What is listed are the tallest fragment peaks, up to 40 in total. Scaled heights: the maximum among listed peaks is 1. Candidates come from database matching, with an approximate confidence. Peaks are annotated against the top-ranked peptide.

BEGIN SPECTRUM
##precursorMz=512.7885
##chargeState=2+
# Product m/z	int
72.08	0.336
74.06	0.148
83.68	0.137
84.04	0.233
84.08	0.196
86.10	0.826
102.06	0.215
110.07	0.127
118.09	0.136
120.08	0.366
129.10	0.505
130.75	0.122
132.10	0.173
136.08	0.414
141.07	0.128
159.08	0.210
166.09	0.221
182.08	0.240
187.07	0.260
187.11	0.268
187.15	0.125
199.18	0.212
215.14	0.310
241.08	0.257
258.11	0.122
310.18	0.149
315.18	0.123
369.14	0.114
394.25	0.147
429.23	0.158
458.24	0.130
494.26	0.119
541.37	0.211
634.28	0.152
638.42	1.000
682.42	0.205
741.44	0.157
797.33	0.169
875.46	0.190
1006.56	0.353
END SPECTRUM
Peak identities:
132.10  y1
541.37  y5
638.42  y6
258.11  b2
241.08  b2-17
369.14  b3-18
634.28  b6-18
875.46  b8-18
394.25  internal-PPAK
84.04  Imm-E-18
84.08  Imm-K-17
86.10  Imm-L/I
102.06  Imm-E
Sequence: QEEPPAKLL (confidence 99%)
Molecular formula: C46H77N11O15
Calculated mass: 1023.5601 Da
Share of listed intensity explained: 40%
Bonds covered: 4 of 8
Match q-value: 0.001
Protein match: Apoptotic chromatin condensation inducer in the nucleus (ACIN1, Q9UKV3)
Position in protein: 1203-1211
Organism: Homo sapiens
Observed mass: 1023.562 Da

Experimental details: In terms of species, the sample is from Homo sapiens. Recorded for this sample: material: xenograft tumor from NSG mouse; clinical group: acute myeloid leukemia; extract: MHC class I peptides. The peptides under study were measured in the absence of a protease digestion step. Instrument | Q Exactive HF.